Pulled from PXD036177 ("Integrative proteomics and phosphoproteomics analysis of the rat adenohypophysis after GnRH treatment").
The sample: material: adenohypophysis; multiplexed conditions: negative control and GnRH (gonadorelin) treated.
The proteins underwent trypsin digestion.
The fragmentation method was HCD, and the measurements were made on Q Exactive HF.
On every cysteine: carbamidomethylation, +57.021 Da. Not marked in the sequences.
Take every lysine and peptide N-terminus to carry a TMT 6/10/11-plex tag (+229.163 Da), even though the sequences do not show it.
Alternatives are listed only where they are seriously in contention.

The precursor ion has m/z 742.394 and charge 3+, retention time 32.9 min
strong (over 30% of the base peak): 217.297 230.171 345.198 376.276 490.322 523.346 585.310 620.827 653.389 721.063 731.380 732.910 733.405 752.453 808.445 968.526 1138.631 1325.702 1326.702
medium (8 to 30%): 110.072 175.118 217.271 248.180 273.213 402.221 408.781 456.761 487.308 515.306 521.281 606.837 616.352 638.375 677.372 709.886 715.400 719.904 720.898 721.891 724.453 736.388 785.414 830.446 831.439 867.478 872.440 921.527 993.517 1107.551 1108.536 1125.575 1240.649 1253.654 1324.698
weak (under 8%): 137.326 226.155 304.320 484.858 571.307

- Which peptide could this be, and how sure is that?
  RPTQAEEQALSM(ox)DFK
Posterior probability: 99%

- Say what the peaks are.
  whole tag at 230.17, y1 at 376.28, b6(2+) at 456.76, b7(2+) at 521.28, y2 at 523.35, b8(2+) at 585.31, b9(2+) at 620.83, y3 at 638.38, b10(2+) at 677.37, precursor-CH4SO(3+) at 721.06, precursor-H2O(3+) at 736.39, y4 at 785.41, y5-CH4SO at 808.45, y5 at 872.44, y6-CH4SO at 921.53, b9 at 1240.65
Probable co-eluting peptide: DGLTDVYNK/2 at m/z 741.92, with b2 at 402.22, y2 at 490.32, b3 at 515.31, b4 at 616.35, b5 at 731.38, y4 at 752.45, b6 at 830.45, y5 at 867.48, y6 at 968.53, b7 at 993.52, b8 at 1107.55, y8 at 1138.63